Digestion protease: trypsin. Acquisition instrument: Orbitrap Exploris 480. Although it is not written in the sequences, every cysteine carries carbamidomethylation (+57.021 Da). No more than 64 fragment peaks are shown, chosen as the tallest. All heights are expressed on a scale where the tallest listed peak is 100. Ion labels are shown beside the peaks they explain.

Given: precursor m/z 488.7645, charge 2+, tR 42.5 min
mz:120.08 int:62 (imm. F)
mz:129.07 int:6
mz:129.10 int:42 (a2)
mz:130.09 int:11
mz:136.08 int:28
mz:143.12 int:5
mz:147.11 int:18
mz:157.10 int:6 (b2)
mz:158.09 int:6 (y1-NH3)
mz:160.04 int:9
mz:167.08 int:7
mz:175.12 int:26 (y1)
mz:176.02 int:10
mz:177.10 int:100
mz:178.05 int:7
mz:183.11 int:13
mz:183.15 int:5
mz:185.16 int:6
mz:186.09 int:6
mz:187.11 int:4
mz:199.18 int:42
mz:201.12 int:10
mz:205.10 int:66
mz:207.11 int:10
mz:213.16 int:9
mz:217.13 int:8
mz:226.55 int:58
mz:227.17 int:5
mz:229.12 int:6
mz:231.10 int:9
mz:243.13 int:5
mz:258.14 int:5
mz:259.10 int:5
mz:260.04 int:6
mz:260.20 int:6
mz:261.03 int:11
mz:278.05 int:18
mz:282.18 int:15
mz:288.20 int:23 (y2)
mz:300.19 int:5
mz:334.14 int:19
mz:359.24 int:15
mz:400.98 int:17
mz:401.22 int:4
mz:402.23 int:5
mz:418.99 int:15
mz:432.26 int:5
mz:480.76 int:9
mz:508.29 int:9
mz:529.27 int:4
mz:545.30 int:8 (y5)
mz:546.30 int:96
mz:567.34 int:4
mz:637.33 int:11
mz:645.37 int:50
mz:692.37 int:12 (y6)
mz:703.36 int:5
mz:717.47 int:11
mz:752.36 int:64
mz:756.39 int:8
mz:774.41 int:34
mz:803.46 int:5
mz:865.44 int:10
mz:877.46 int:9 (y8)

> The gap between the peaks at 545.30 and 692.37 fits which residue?
The match is phenylalanine (F): gap 147.07, residue mass 147.07.

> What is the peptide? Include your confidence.
VGQFAADIR
Probability correct: 0.98

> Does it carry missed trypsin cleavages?
Missed cleavages: none.

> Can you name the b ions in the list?
b2.

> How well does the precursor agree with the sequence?
The deviation from the calculated m/z of 488.7642 is +0.7 ppm.

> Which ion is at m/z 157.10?
The ion b2 gives the peak at m/z 157.10; it corresponds to the first 2 residues (VG), charge 1+.